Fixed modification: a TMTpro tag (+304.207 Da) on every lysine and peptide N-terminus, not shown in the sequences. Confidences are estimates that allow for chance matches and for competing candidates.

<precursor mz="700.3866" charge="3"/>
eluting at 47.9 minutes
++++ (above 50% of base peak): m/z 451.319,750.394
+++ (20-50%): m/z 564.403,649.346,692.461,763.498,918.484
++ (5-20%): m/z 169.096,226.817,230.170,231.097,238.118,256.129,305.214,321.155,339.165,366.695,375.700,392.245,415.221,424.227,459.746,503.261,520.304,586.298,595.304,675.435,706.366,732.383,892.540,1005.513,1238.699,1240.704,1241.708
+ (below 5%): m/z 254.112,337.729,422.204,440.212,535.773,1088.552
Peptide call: SQETPASTTEAQIK
Confidence: near certain
PTMs: only the fixed ones
Molecular formula: C77[13C]14H153N19[15N]4O32
Monoisotopic mass: 2098.1403 Da
Cleavages seen: 11 of 13
Observed mass: 2098.138 Da
Fragment ions: 169.096: int. PA | 231.097: int. ET | 238.118: int. PAS-H2O | 256.129: int. PAS | 305.214: whole tag | 392.245: b1 | 451.319: y1 | 520.304: b2 | 564.403: y2 | 649.346: b3 | 675.435: y3-NH3 | 692.461: y3 | 732.383: b4-H2O | 750.394: b4 | 763.498: y4 | 892.540: y5 | 918.484: b6 | 1005.513: b7 | 1088.552: b8-H2O

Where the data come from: Digestion: trypsin. Instrument of acquisition: Orbitrap Fusion Lumos.